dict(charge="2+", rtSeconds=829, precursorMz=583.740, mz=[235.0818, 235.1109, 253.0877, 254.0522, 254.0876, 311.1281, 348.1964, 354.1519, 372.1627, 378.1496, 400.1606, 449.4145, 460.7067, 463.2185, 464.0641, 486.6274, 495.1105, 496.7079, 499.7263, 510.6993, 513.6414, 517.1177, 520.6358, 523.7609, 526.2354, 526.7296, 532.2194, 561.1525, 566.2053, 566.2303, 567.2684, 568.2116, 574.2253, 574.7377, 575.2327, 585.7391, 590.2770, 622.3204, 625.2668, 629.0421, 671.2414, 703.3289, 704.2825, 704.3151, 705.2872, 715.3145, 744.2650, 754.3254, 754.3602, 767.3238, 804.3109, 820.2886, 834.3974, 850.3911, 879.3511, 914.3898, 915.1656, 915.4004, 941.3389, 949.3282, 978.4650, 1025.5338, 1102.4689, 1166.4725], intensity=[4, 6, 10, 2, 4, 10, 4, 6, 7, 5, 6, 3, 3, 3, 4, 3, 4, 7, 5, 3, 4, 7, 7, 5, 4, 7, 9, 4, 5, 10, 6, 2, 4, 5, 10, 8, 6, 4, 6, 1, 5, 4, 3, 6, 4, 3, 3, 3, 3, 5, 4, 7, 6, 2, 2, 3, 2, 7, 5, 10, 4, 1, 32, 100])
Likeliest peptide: DHFM(ox)SADEAK [high]
PTMs: oxidation on M4; Chemical formula: C48H71N13O19S; Theoretical neutral mass: 1165.4710 Da; Share of listed intensity explained: 39%; Cleavages seen: 6 of 9; Residues whose order the peaks leave open: M4-D7
Peak labels:
m/z 235.0818: b2-H2O
m/z 372.1627: a3
m/z 400.1606: b3
m/z 510.6993: b9++
m/z 526.2354: y9++
m/z 574.7377: parent-H2O++
m/z 575.2327: parent-NH3++
m/z 703.3289: y7-CH4SO
m/z 767.3238: y7
m/z 820.2886: b7
m/z 850.3911: y8-CH4SO
m/z 914.3898: y8
m/z 949.3282: b8
m/z 1166.4725: parent

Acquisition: Taxonomy: Caulobacter vibrioides NA1000. Experimental condition: strain: NA1000; medium: PYE. The protein sample was treated with trypsin for digestion. Recorded on timsTOF Pro.